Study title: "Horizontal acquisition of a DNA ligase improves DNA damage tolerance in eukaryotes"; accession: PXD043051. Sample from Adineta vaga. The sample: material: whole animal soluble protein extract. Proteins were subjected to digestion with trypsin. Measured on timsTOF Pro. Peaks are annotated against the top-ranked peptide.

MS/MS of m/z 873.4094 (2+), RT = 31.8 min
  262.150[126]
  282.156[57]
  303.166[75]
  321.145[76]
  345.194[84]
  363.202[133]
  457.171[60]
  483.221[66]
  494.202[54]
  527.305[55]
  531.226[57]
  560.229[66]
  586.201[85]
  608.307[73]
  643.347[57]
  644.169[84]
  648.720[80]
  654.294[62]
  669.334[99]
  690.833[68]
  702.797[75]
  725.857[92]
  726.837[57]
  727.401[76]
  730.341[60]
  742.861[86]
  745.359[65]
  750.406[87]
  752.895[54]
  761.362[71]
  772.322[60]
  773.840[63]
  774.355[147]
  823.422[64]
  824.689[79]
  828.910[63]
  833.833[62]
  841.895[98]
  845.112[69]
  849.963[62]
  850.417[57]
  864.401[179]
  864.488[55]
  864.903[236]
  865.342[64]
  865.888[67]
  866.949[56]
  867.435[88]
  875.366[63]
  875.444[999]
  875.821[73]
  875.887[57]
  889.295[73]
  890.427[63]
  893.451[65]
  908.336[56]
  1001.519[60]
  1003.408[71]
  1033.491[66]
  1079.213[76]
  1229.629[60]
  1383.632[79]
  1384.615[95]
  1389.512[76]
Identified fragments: 1383.632: y12; 773.840: y13 2+ +Y; 363.202: b3 +KAY; 345.194: b3-H2O; 864.401: precursor-H2O 2+; 864.903: precursor-NH3 2+
Assignment: KAYPNENANFSEFSK, 60%